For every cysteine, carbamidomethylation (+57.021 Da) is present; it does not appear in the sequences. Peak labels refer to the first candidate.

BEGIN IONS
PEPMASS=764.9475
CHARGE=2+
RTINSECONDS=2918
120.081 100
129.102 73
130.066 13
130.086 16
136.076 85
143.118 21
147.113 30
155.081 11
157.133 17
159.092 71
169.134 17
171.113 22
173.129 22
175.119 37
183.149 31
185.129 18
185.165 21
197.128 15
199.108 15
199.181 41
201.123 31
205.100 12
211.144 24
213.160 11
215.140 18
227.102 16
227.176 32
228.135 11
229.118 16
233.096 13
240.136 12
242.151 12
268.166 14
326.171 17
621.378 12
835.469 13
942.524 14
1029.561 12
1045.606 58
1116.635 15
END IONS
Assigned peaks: 136.076 imm(Y), 159.092 imm(W), 175.119 y(1), 199.181 a(2), 227.176 b(2), 621.378 y(5), 835.469 y(7), 1045.606 y(9), 1116.635 y(10)
Top candidate: LLWAPLVDAVYLR (99%)
Modified residues: none
Chemical formula: C75H117N17O17
Calculated monoisotopic mass: 1527.8813 Da
Intensity explained: 35%
Backbone bonds with an ion: 6 of 12
Residues the ladder does not order: P5-L6, V7-D8, A9-L12

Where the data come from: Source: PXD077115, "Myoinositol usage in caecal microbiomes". The sample material stems from Gallus gallus. Experimental condition: material: enrichment culture cell pellet from caecal digesta; treatment: 13C-labelled myo-inositol, 1 mM; dose: 1 mM; time: 8 hour incubation; medium: anaerobic minimal medium, 39 °C. Peptides were produced with trypsin as the protease. Fragmentation was carried out by HCD, with Q Exactive HF as the instrument.